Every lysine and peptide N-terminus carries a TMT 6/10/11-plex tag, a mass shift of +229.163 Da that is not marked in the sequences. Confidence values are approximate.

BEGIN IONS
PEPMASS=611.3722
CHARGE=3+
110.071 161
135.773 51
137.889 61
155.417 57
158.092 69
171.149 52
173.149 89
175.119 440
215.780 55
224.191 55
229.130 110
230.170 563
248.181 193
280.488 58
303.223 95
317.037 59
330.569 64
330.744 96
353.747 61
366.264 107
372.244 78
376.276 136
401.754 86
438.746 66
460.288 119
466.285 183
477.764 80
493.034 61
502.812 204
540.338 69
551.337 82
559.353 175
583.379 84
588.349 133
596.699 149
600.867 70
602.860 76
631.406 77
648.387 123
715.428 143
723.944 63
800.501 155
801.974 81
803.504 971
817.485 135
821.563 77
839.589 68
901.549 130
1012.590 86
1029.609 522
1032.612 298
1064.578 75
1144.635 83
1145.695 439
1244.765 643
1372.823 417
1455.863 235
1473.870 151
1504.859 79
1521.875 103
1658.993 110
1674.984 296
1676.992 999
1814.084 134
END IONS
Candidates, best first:
1) TKDQTLVQTIAR | 99%
Mods: only the fixed ones
Formula: C74[13C]8H144N20[15N]2O24
Theoretical neutral mass: 1831.0933 Da
Intensity explained: 53%
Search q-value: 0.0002
Species: Canis lupus
Measured neutral mass: 1831.095 Da
Stretches of unproven order: T1-K2, I10-A11
Labelled peaks:
ion	m/z
b3	803.504
b7	1244.765
tag ion	230.170
y9	1029.609
y1	175.119
b6	1145.695
b8	1372.823
b5	1032.612
b9-H2O	1455.863
b4++	466.285
y7	800.501
b9	1473.870
y5	588.349
y8	901.549
y4	460.288
y2-NH3	229.130
a1	303.223
y9-NH3	1012.590
y10	1144.635
y1-NH3	158.092

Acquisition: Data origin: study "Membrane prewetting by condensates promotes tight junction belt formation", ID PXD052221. Species: Canis lupus familiaris. Recorded for this sample: strain: MDCK-II. The digestion used trypsin. Spectrometer: Orbitrap Fusion Lumos.